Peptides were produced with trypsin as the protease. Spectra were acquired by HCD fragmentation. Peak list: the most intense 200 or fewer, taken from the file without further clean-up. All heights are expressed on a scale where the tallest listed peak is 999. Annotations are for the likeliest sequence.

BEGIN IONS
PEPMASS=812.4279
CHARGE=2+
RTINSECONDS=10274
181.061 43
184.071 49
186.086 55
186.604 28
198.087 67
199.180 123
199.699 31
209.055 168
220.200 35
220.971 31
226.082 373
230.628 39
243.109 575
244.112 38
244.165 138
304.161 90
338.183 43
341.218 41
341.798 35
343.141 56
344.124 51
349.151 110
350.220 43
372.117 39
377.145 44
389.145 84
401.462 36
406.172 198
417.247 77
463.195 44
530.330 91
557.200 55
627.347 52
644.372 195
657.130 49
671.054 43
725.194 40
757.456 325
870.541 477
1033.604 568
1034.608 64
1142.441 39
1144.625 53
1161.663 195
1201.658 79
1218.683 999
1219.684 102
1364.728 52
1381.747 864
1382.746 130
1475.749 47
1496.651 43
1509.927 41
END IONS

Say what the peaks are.
304.161 y2, 417.247 y3, 530.330 y4, 644.372 y5, 757.456 y6, 870.541 y7, 1033.604 y8, 1161.663 y9, 1218.683 y10, 1381.747 y11, 243.109 b2, 406.172 b3, 463.195 b4, 627.347 y5-NH3, 1144.625 y9-NH3, 1201.658 y10-NH3, 1364.728 y11-NH3, 226.082 b2-NH3, 389.145 b3-NH3, 186.086 int GQ, 341.218 int LLN, 349.151 int QYG, 244.112 b2 13C, 1034.608 y8 13C, 1219.684 y10 13C, 1382.746 y11 13C

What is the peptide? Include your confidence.
NQYGQYLLNLLER
Chance of being right: 0.99

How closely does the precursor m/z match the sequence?
The expected m/z is 812.4281, making the error -0.3 ppm.

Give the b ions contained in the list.
b2, b3 and b4.

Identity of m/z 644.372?
What appears at m/z 644.372 is y5, namely the last 5 residues (NLLER), charge 1+.